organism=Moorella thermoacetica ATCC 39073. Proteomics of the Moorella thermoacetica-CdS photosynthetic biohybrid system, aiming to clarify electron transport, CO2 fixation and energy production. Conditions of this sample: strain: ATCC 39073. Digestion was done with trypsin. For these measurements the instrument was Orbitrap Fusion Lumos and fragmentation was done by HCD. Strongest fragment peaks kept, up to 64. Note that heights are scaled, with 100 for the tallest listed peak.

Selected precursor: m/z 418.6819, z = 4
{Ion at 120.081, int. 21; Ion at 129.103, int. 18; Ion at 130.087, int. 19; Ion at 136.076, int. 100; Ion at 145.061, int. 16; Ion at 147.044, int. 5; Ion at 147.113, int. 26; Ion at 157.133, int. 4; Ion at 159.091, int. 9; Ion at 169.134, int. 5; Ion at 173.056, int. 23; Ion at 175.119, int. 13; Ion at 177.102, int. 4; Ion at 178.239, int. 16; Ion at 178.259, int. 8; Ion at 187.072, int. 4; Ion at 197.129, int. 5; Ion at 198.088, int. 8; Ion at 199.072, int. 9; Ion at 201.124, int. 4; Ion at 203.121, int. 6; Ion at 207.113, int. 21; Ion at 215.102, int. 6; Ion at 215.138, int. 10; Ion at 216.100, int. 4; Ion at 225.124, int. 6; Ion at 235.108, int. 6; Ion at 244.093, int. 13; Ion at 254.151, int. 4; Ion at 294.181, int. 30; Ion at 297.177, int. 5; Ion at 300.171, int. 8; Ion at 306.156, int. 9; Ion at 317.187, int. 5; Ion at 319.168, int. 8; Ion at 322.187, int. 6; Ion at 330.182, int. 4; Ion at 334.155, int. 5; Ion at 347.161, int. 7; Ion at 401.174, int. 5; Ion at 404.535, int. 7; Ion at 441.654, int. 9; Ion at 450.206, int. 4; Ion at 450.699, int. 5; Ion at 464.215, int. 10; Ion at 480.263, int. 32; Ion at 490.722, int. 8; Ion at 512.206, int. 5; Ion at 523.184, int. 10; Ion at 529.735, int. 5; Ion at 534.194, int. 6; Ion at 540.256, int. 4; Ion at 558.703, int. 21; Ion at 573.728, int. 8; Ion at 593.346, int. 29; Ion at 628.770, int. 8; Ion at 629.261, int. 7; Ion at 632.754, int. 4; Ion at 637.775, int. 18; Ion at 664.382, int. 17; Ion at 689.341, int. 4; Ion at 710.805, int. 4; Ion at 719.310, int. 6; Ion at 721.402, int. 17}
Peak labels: 147.113 (y1), 197.129 (y3(2+)), 464.215 (y8(2+)), 529.735 (y9(2+)), 637.775 (y11(2+)), 719.310 (y12(2+)), 235.108 (b2), 129.103 (y1-H2O), 130.087 (y1-NH3), 628.770 (y11-H2O(2+)), 629.261 (y11-NH3(2+)), 207.113 (a2), 120.081 (immonium F), 136.076 (immonium Y)
Potential peptides: {"YAYSEMLGNPDFVK with a calcium ion in place of two protons (+37.947 Da) (unlocalised)": "40%"}